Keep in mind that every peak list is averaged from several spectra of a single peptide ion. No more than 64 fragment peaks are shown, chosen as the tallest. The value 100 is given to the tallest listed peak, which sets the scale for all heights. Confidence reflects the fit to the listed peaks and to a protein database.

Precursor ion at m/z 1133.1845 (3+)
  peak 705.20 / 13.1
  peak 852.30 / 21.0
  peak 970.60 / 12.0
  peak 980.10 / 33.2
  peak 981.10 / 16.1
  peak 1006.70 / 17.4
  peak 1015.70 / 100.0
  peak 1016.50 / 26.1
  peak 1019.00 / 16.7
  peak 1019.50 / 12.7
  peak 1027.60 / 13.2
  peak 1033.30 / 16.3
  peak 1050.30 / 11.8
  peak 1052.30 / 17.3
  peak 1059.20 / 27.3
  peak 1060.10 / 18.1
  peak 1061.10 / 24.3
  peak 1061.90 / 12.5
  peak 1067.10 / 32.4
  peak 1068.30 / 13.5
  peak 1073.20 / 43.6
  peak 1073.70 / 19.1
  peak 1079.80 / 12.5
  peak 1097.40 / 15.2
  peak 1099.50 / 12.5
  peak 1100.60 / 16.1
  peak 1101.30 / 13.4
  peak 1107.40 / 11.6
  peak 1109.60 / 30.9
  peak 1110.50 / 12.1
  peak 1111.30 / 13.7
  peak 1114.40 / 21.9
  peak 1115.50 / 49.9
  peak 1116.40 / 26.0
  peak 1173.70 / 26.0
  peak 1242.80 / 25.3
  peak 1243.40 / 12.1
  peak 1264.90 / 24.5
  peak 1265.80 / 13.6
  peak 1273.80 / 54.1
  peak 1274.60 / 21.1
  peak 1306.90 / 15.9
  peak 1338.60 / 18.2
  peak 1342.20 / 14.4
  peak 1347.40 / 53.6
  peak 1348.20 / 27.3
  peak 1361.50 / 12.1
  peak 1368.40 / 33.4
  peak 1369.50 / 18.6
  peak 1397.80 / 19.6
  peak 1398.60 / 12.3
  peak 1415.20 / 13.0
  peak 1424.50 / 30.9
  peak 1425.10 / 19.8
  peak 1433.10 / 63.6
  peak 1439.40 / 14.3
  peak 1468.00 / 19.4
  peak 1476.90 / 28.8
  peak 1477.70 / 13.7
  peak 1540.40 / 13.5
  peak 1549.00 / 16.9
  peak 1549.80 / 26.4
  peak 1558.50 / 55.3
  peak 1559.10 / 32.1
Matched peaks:
  705.20 y6+
  852.30 y7+
  980.10 b20++
  1015.70 b21++
  1019.00 y20++
  1052.30 y9+
  1059.20 b22++
  1099.50 b11+
  1100.60 b23-H2O++
  1109.60 b23++
  1173.70 b24++
  1242.80 y24++
  1273.80 b26++
  1306.90 y25++
  1342.20 y26++
  1347.40 b27++
  1361.50 b13+
  1368.40 y12+
  1369.50 y12+ M+1
  1397.80 b28++
  1433.10 b29++
  1476.90 b30++
  1558.50 b31++
Best match: AVANC[Carbamidomethyl]QAAQGQYVHTGSSGAASTQSLFTASYTY
Probability: 99%
Elemental formula: C145H217N41O52S; Species: Rattus norvegicus; Order taken from the database: A1-A7, G10-Q11, Y12-V13, H14-A20, S25-L26, T32-Y33

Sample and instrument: Organism(s): Rattus norvegicus. Acquired with CID fragmentation. Fragment tolerance: 0.5 m/z.